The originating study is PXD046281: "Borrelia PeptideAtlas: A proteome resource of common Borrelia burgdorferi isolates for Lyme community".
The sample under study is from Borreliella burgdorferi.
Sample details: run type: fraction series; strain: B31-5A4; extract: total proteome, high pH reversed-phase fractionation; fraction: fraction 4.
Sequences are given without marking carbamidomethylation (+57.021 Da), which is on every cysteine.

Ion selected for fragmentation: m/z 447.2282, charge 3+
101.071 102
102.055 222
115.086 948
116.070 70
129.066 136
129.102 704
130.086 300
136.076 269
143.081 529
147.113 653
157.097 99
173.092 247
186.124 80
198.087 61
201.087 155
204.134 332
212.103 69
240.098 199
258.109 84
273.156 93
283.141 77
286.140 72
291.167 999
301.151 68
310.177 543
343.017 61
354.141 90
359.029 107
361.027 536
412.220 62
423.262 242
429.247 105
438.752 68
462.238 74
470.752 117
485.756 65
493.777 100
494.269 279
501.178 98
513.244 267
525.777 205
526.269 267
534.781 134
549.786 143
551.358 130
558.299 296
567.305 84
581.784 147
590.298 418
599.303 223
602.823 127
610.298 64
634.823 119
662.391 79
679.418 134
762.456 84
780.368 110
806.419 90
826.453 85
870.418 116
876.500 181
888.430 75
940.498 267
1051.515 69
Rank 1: AAEQNM[Oxidation]QKLYK
P(correct): 99%
Alternatives: none found
Mods: oxidation on M6; Elemental formula: C57H94N16O19S; Calculated mass: 1338.6602 Da; Mass error: +1.9 ppm; Explained intensity: 60%; Bond coverage: 10 of 10; Precursor neutral mass: 1338.663 Da
Annotation: imm(Q) at 101.071, imm(E) at 102.055, a2 at 115.086, y1-H2O at 129.102, y1-NH3 at 130.086, imm(Y) at 136.076, b2 at 143.081, y1 at 147.113, internal AE-CO at 173.092, internal AE at 201.087, internal EQ-H2O at 240.098, internal EQ at 258.109, y2 at 310.177, y3 at 423.262, y7-CH4SO++ at 438.752, y7-NH3++ at 462.238, y7++ at 470.752, y8-NH3++ at 526.269, y8++ at 534.781, y4 at 551.358, y9-CH4SO++ at 567.305, y9-H2O++ at 590.298, y9++ at 599.303, y10-CH4SO++ at 602.823, y10++ at 634.823, y5-NH3 at 662.391, y5 at 679.418, y6-CH4SO at 762.456, y6 at 826.453, y7-CH4SO at 876.500, y7 at 940.498